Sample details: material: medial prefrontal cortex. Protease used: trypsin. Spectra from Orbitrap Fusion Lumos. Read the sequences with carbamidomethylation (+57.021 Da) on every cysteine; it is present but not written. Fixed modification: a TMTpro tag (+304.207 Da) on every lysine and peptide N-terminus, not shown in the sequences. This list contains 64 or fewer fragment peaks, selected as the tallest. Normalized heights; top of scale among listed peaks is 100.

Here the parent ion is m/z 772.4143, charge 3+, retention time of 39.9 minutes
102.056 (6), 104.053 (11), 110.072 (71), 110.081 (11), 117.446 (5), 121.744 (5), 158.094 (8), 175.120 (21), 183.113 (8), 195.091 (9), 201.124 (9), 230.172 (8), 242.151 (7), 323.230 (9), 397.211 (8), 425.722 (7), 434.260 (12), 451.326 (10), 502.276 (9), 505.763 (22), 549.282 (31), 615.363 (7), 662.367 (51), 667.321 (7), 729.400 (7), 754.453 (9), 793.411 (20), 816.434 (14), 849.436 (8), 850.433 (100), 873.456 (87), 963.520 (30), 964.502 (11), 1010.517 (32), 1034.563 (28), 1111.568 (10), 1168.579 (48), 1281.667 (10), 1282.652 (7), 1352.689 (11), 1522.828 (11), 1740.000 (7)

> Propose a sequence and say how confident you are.
EDLMGLAIGTHGSNIQQAR
Probability: 99%

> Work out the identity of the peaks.
102.06 (E immonium) | 104.05 (M immonium) | 110.07 (H immonium) | 158.09 (y1-17) | 175.12 (y1) | 195.09 (internal HG) | 242.15 (internal IQ) | 434.26 (b1) | 502.28 (y4) | 505.76 (y9(2+)) | 549.28 (b2) | 615.36 (y5) | 662.37 (b3) | 729.40 (y6) | 793.41 (b4) | 816.43 (y7) | 850.43 (b5) | 873.46 (y8) | 963.52 (b6) | 1010.52 (y9) | 1034.56 (b7) | 1111.57 (y10) | 1168.58 (y11) | 1281.67 (y12) | 1352.69 (y13) | 1522.83 (y15)

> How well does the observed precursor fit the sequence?
Error in ppm: +8.0 (calculated m/z 772.4081).

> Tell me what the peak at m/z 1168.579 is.
The peak at m/z 1168.579 belongs to y11, i.e. the last 11 residues (GTHGSNIQQAR), charge 1+.